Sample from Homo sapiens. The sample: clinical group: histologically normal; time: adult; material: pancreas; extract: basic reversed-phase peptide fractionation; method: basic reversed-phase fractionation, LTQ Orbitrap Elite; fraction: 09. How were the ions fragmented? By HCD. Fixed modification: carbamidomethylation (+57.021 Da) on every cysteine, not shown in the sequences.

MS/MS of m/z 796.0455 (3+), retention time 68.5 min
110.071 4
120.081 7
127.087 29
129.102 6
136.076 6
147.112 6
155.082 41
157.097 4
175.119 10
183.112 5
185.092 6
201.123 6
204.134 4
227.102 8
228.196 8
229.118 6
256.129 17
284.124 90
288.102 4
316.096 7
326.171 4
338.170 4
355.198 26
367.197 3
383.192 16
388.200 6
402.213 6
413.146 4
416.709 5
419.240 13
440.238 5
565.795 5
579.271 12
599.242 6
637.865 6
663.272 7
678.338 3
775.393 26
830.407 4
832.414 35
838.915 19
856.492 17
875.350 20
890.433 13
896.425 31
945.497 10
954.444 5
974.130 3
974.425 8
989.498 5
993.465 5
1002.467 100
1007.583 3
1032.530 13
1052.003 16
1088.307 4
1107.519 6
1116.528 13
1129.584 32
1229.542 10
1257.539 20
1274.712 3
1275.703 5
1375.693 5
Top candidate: GPEVPDDRDFEPSLGPVCPFR
Match confidence: secure, 99%
Modifications: only the fixed ones
Elemental formula: C105H156N28O34S
Mass error: +3.7 ppm
Backbone bonds with an ion: 14 of 20
Source protein: Decorin (DCN, P07585)
Residues whose order the peaks leave open: G1-P2, P5-D6, R8-E11, P19-F20
Ion assignments:
imm(F) 120.081
a2 127.087
b2 155.082
internal PS-28 157.097
y1 175.119
internal SL-18 183.112
internal PS 185.092
internal SL 201.123
internal PE 227.102
internal EV 229.118
a3 256.129
b3 284.124
internal PEV 326.171
a4 355.198
b4 383.192
y6^2 388.200
y3-17 402.213
y7^2 416.709
y3 419.240
y4 579.271
internal PDDRD 599.242
y5 678.338
y6 775.393
y14-17^2 830.407
y7 832.414
y14^2 838.915
y15^2 896.425
y8 945.497
y17-18^2 993.465
y17^2 1002.467
y9 1032.530
y18^2 1052.003
y19-18^2 1107.519
y19^2 1116.528
y10 1129.584
a11 1229.542
b11 1257.539